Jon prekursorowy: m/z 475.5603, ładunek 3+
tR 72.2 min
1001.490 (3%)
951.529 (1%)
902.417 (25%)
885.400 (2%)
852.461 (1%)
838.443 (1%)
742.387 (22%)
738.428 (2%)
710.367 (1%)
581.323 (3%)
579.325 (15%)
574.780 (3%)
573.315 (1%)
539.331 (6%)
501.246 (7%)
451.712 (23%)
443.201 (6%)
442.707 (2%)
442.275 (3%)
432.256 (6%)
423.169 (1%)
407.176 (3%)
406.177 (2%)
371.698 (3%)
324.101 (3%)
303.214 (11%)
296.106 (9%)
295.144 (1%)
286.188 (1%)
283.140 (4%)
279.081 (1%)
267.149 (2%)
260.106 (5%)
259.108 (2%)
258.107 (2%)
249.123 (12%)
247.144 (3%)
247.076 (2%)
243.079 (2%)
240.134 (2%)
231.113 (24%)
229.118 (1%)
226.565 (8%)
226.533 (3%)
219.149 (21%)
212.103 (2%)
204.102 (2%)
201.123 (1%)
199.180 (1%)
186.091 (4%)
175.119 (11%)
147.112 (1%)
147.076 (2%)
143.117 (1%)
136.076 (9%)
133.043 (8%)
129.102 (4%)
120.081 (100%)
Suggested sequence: EFFVC(cam)YFEKR, probability 99%
Formula: C68H93N15O17S
Monoisotopic mass: 1423.6595 Da
Error: -0.3 ppm
Share of listed intensity explained: 78%
Cleavages seen: 8 of 9
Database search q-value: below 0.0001
Taxon: Fervidobacterium pennivorans
Precursor neutral mass: 1423.659 Da
Order not fixed by the main ion series: E1-F2
Explained peaks: imm F 120.081, imm C(cam) 133.043, imm Y 136.076, y1 175.119, int(FV-CO) 219.149, int(FV) 247.144, a2 249.123, b2-H2O 259.108, int(VC(cam)) 260.106, int(FF-CO) 267.149, y2-NH3 286.188, int(FF) 295.144, int(C(cam)Y-CO) 296.106, y2 303.214, int(C(cam)Y) 324.101, y5^2 371.698, b3-H2O 406.177, int(FVC(cam)) 407.176, int(VC(cam)Y) 423.169, y3 432.256, y6-H2O^2 442.707, y6-NH3^2 443.201, y6^2 451.712, y7^2 501.246, y8^2 574.780, y4 579.325, y5 742.387, y6 902.417, y7 1001.490

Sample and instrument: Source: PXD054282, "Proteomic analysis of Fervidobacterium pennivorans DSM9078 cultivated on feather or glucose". The sample was prepared from Fervidobacterium pennivorans DSM 9078. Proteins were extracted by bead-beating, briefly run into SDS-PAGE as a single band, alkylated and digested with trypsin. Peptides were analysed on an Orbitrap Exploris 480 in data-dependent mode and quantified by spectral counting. Recorded for this sample: strain: DSM 9078; genome: CP003260. Protease used: trypsin. Data were collected on Orbitrap Exploris 480.